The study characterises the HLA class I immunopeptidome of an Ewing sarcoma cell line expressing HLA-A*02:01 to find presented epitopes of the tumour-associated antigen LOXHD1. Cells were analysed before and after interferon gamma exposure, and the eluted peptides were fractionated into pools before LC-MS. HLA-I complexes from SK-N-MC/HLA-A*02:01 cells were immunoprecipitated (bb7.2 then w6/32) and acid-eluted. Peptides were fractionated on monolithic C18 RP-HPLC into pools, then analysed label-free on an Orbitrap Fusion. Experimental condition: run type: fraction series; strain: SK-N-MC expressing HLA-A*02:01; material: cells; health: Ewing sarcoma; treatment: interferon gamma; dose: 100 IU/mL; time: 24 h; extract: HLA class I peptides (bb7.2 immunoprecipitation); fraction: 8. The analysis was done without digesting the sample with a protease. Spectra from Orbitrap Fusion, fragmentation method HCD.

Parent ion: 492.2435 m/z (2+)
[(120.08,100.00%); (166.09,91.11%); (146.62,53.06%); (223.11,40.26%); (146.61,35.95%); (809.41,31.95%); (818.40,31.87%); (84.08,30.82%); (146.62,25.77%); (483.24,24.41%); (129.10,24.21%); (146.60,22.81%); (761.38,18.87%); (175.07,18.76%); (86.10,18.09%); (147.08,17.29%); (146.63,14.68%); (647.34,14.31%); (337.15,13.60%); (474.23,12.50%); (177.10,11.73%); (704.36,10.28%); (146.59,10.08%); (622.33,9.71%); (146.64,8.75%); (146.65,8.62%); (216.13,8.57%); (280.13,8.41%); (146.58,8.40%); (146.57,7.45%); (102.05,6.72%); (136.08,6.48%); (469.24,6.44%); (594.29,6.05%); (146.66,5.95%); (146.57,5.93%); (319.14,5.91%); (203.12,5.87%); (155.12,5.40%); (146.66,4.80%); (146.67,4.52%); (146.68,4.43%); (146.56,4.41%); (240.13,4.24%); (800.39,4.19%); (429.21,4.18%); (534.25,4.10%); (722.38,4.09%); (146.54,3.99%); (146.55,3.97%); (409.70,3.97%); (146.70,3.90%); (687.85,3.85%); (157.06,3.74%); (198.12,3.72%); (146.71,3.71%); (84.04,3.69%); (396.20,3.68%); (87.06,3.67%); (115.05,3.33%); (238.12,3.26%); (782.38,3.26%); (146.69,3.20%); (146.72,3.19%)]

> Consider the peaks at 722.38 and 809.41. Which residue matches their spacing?
Delta = 87.03; match: serine (S) (residue mass 87.03).

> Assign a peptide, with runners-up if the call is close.
SSSKGSLGGGF
Certainty: 99%

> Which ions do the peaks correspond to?
84.08 -> imm K-NH3; 86.10 -> imm L/I; 87.06 -> int GG-CO; 115.05 -> int GG; 120.08 -> imm F; 147.08 -> a2; 157.06 -> b2-H2O; 166.09 -> y1; 175.07 -> b2; 198.12 -> int SK-H2O; 216.13 -> int SK; 223.11 -> y2; 280.13 -> y3; 319.14 -> y4-H2O; 337.15 -> y4; 396.20 -> y9-H2O 2+; 409.70 -> b10 2+; 429.21 -> b5-H2O; 483.24 -> p-H2O 2+; 534.25 -> b6; 594.29 -> y7; 647.34 -> b7; 704.36 -> b8; 722.38 -> y8; 761.38 -> b9; 800.39 -> b10-H2O; 809.41 -> y9; 818.40 -> b10

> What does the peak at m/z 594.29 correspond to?
m/z 594.29 is due to y7, that is, the last 7 residues (GSLGGGF), charge 1+.